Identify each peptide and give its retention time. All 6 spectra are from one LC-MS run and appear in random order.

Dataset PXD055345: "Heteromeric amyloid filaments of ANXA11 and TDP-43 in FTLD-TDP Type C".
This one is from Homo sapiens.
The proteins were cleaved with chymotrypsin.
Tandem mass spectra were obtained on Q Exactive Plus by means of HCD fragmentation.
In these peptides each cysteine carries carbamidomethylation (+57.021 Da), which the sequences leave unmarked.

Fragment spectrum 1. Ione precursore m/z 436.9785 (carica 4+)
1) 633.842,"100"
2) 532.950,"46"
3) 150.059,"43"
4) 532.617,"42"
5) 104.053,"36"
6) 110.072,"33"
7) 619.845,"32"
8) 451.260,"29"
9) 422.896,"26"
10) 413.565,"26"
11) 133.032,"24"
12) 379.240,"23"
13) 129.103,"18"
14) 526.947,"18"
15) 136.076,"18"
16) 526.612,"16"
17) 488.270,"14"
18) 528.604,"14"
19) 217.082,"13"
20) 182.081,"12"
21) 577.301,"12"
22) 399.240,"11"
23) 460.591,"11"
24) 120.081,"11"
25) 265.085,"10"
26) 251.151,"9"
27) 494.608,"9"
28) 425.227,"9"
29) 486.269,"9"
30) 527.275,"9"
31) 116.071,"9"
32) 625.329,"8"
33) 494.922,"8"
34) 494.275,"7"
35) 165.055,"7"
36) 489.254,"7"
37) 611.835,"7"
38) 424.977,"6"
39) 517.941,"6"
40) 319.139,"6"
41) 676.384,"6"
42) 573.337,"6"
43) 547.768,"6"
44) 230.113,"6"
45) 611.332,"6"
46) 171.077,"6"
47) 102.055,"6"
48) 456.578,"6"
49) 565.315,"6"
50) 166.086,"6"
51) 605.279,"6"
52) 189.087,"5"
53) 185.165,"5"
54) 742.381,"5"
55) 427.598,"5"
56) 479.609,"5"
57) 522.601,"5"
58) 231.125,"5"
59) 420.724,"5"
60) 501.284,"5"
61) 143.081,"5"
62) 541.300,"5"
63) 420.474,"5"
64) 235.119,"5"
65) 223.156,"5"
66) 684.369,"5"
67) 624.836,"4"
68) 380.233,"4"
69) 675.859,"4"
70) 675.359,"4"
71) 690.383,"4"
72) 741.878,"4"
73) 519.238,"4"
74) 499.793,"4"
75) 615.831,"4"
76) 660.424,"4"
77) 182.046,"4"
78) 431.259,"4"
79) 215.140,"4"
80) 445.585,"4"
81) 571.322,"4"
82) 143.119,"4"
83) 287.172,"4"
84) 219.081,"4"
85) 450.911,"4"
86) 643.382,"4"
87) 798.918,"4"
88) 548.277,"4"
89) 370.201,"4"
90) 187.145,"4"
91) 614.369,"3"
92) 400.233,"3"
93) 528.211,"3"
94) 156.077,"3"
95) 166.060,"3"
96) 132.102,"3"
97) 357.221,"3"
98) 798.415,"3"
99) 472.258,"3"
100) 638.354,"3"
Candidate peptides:
* ITRDKVERMHITDM (fairly high, 90%)
Labelled peaks:
y1	150.059
y2	265.085
b2	215.140
b4	486.269
b5	614.369
b6^2+	357.221
b8^2+	499.793
b9^2+	565.315
b10^2+	633.842
b10^3+	422.896
b11^2+	690.383
b11^3+	460.591
b12^3+	494.275
b13^2+	798.415
b13^3+	532.617
b10-18^2+	624.836
b10-17^2+	625.329
a2	187.145
int(RDK)	400.233
E immonium	102.055
M immonium	104.053
H immonium	110.072
b12^3+ isotope	494.608
b13^3+ isotope	532.950
b13^2+ isotope	798.918
Eluted at 40.2 min

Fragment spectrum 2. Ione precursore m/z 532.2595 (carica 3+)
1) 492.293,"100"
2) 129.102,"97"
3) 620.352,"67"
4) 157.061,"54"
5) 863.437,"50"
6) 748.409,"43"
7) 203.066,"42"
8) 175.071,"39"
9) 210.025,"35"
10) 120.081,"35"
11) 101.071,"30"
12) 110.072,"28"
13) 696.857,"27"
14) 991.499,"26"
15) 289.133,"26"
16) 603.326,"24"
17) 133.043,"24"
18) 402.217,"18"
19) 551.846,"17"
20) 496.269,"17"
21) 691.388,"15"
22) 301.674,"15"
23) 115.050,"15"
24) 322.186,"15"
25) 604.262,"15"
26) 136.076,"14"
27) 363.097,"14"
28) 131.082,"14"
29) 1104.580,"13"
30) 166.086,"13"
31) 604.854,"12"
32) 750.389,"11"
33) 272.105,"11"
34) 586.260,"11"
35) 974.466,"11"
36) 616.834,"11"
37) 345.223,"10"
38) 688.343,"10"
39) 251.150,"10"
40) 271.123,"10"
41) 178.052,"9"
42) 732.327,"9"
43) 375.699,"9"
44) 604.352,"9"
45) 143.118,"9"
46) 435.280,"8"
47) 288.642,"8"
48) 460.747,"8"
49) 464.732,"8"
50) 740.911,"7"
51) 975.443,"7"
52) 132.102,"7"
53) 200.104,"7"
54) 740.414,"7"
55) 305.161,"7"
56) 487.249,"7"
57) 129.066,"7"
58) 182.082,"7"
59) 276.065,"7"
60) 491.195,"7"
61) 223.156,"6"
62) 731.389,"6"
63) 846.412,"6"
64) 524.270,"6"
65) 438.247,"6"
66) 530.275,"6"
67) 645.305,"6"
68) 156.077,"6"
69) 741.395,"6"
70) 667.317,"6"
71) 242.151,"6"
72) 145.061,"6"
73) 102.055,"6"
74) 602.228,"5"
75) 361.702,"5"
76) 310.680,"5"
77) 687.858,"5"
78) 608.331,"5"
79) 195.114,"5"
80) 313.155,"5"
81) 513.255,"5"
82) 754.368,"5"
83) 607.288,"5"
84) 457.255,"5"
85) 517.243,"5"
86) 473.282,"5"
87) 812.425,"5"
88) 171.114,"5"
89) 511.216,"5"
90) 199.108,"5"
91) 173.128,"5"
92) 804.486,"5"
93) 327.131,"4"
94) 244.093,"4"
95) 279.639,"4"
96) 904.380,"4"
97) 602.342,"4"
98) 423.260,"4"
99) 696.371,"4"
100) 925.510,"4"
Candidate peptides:
* SDCKIQN(+0.98)GAQGIRF (high, 99%)
Labelled peaks:
y1	166.086
y2	322.186
y4	492.293
y5	620.352
y5^2+	310.680
y6	691.388
y7	748.409
y8	863.437
y9	991.499
y10	1104.580
y11^2+	616.834
y12^2+	696.857
y13^2+	754.368
b2	203.066
b3	363.097
b4	491.195
b6	732.327
b8	904.380
y2-17	305.161
y5-17	603.326
y7-17	731.389
y8-17	846.412
y9-17	974.466
y11-17^2+	608.331
y12-17^2+	688.343
b5-18	586.260
a2	175.071
int(GA)	129.066
int(GI-28)	143.118
int(GI)	171.114
int(AQ)	200.104
int(IQ)	242.151
int(QN(+0.98))	244.093
int(DC)	276.065
int(CK)	289.133
int(CKI)	402.217
int(DCKI)	517.243
int(CKIQ)	530.275
Q immonium	101.071
F immonium	120.081
C(cam) immonium	133.043
Eluted at 54.9 min

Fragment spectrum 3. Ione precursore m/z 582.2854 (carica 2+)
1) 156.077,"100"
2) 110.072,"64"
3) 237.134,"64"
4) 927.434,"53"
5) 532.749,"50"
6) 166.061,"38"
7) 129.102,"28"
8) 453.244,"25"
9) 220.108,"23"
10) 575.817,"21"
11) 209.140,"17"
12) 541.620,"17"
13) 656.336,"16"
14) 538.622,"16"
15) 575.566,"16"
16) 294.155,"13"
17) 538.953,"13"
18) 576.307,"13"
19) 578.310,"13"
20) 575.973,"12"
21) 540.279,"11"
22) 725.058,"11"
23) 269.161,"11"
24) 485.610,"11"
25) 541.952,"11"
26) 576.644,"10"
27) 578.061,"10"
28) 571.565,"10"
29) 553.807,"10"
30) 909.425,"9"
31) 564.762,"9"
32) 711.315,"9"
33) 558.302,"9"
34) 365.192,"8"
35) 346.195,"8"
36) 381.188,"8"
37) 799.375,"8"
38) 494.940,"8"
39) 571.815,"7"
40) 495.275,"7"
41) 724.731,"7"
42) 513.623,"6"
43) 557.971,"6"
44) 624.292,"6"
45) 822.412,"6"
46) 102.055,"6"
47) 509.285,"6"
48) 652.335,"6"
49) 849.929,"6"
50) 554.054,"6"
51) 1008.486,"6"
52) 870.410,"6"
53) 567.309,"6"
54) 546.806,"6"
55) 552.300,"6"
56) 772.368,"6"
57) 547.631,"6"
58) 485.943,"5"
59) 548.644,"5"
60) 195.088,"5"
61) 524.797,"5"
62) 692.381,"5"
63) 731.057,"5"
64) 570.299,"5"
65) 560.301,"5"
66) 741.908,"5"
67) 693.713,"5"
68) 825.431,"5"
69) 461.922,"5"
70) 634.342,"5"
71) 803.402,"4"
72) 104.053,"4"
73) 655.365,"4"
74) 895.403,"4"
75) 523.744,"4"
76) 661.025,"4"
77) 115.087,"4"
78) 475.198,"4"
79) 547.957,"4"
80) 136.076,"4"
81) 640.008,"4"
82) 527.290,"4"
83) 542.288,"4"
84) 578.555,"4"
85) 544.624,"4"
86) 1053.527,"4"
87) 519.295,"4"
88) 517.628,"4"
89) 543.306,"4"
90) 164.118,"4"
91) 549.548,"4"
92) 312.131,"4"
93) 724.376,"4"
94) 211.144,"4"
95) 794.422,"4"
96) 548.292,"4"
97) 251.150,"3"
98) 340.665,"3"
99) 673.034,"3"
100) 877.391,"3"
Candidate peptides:
* VHGAMQSPSLH (high, 99%)
Labelled peaks:
y1	156.077
y2	269.161
y4	453.244
y5	540.279
y7	799.375
y8	870.410
y9	927.434
y10^2+	532.749
b2	237.134
b3	294.155
b4	365.192
b6	624.292
b7	711.315
b9	895.403
b10	1008.486
y2-18	251.150
y9-18	909.425
y10-18^2+	523.744
b9-18	877.391
a2	209.140
int(HG)	195.088
M immonium	104.053
H immonium	110.072
Eluted at 24.8 min

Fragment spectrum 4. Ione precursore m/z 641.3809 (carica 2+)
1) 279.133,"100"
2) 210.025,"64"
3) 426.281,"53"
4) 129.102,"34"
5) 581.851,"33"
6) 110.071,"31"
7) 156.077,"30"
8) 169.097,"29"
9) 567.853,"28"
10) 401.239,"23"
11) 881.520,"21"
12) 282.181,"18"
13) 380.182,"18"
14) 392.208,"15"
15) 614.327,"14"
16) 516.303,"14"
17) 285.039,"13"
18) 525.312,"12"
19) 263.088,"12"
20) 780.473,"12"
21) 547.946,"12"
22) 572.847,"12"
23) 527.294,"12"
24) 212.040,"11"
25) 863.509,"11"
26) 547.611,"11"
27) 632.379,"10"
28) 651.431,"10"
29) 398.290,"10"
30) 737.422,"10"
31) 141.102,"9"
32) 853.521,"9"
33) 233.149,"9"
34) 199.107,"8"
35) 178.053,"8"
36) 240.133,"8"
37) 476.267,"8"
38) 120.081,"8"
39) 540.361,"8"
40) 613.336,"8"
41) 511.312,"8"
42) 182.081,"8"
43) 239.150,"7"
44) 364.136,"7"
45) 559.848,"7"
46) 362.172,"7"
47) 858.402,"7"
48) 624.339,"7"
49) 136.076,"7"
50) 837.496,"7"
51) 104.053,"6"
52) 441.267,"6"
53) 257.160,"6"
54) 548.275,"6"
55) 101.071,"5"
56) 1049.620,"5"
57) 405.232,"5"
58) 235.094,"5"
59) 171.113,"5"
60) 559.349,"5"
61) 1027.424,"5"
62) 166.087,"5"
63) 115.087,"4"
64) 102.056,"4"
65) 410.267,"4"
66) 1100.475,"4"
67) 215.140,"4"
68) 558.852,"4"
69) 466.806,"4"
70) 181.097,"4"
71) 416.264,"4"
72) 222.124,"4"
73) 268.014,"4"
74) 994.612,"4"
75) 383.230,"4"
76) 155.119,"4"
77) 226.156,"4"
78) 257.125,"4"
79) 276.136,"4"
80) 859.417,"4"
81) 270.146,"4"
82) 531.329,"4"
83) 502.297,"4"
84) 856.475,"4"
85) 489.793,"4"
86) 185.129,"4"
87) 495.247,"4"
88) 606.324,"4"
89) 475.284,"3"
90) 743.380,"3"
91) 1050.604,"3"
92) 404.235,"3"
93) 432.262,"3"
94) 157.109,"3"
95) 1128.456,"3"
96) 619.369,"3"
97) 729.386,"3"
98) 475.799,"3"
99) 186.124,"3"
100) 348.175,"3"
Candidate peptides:
* RVGIPKETPALT (high, 99%)
Labelled peaks:
y2	233.149
y4	401.239
y5	502.297
y8	856.475
b4	426.281
b6	651.431
b7	780.473
b8	881.520
b8^2+	441.267
b9^2+	489.793
b10	1049.620
b10^2+	525.312
b11^2+	581.851
y1-18	102.056
y2-18	215.140
y4-18	383.230
b2-17	239.150
b8-18	863.509
b8-18^2+	432.262
b10-18^2+	516.303
b11-18^2+	572.847
a4	398.290
a8	853.521
precursor-18^2+	632.379
int(TPA)	270.146
int(PAL)	282.181
int(PKETPA)	624.339
Eluted at 48.0 min

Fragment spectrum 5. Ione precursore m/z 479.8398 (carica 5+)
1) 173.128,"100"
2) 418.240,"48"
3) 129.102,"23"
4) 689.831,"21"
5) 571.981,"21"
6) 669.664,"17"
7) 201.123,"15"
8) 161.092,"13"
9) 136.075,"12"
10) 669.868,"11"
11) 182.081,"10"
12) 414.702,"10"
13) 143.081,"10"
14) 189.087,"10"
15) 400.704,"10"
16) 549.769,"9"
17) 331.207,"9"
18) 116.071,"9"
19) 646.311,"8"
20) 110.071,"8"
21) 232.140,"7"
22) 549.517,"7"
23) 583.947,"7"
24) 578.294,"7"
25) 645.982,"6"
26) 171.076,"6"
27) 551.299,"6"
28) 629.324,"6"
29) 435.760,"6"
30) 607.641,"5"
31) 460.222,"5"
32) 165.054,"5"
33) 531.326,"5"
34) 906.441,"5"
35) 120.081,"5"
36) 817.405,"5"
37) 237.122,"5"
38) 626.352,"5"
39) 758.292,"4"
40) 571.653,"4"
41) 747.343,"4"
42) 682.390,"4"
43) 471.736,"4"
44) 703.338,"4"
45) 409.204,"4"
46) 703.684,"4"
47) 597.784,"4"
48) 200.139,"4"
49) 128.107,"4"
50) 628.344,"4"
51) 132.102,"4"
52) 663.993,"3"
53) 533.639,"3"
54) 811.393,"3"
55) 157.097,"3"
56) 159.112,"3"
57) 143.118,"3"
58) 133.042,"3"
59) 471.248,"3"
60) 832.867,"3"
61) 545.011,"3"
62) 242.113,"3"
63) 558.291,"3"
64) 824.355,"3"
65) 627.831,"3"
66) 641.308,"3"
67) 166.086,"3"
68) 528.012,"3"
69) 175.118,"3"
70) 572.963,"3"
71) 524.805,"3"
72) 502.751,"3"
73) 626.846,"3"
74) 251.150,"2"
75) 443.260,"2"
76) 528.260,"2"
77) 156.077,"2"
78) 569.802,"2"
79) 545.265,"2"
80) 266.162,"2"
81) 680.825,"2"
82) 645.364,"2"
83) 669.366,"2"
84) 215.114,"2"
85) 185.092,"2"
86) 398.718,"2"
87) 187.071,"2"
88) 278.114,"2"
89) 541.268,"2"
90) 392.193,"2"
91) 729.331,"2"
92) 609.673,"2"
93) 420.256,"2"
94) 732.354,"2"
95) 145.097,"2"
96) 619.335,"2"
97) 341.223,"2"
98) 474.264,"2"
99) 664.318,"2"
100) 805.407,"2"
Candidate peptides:
* SLSTADAKKDPSCKTCNISVGR (high, 99%)
Labelled peaks:
y1	175.118
y2	232.140
y3	331.207
y4	418.240
y5	531.326
y5^2+	266.162
y6	645.364
y7	805.407
y8	906.441
y10^2+	597.784
y11^2+	641.308
y12^2+	689.831
y12^3+	460.222
y13^2+	747.343
y14^2+	811.393
y14^3+	541.268
y16^3+	607.641
y17^3+	645.982
y18^3+	669.664
y19^3+	703.338
y20^3+	732.354
b2	201.123
b7	646.311
y2-17	215.114
y6-17	628.344
y12-18^2+	680.825
a2	173.128
int(VG-28)	129.102
int(VG)	157.097
int(ST-28)	161.092
int(ST-18)	171.076
int(PS)	185.092
int(AD)	187.071
int(ST)	189.087
int(AK)	200.139
int(DAKK)	443.260
C(cam) immonium	133.042
Eluted at 27.8 min

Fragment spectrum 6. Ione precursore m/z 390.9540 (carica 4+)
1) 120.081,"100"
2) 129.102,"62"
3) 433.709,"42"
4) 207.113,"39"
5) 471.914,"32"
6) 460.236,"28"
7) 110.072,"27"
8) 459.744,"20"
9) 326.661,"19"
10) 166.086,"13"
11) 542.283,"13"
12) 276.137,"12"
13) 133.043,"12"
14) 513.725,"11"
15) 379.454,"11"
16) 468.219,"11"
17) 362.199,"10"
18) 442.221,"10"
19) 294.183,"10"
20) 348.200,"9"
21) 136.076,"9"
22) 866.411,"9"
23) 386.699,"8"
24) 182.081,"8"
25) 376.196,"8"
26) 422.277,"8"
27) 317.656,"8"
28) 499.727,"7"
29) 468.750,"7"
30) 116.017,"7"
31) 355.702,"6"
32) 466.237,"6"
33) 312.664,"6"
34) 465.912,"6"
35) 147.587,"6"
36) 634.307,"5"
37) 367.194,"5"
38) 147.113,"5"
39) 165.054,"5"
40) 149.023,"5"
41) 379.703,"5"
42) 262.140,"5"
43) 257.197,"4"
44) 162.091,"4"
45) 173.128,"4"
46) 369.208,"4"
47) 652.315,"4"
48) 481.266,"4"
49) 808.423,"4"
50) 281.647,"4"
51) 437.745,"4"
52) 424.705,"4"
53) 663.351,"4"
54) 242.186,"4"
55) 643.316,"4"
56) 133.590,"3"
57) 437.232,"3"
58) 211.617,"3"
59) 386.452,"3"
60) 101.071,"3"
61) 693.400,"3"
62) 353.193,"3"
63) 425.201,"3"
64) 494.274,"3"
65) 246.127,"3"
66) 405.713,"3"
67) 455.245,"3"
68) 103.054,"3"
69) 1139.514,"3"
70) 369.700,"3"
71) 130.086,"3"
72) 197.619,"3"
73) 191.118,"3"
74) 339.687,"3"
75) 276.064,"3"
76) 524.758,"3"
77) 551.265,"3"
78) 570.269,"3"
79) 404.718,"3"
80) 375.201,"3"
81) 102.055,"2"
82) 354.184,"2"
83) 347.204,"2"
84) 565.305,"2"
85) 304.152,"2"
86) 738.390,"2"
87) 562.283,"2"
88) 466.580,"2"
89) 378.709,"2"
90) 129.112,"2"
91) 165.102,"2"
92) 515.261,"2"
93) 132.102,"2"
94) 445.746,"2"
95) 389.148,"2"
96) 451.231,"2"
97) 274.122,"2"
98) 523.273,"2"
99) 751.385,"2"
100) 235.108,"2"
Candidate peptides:
* HRQETVDCLKKF (high, 99%)
Labelled peaks:
y1	166.086
y2	294.183
y3	422.277
y5^2+	348.200
y6^2+	405.713
y7^2+	455.245
b2^2+	147.587
b3^2+	211.617
b4	551.265
b4^2+	276.137
b5	652.315
b5^2+	326.661
b6	751.385
b6^2+	376.196
b7	866.411
b7^2+	433.709
b8^2+	513.725
b9	1139.514
b9^2+	570.269
b10^2+	634.307
b11^3+	465.912
y5-17^2+	339.687
b5-18^2+	317.656
b6-18^2+	367.194
b7-18^2+	424.705
b7-17^2+	425.201
a4	523.273
precursor-18^4+	386.452
precursor-17^4+	386.699
int(LK)	242.186
int(CL-28)	246.127
int(KK)	257.197
int(CL)	274.122
int(DC)	276.064
int(DCL)	389.148
int(RQET)	515.261
Q immonium	101.071
E immonium	102.055
H immonium	110.072
F immonium	120.081
R immonium	129.112
C(cam) immonium	133.043
Eluted at 31.7 min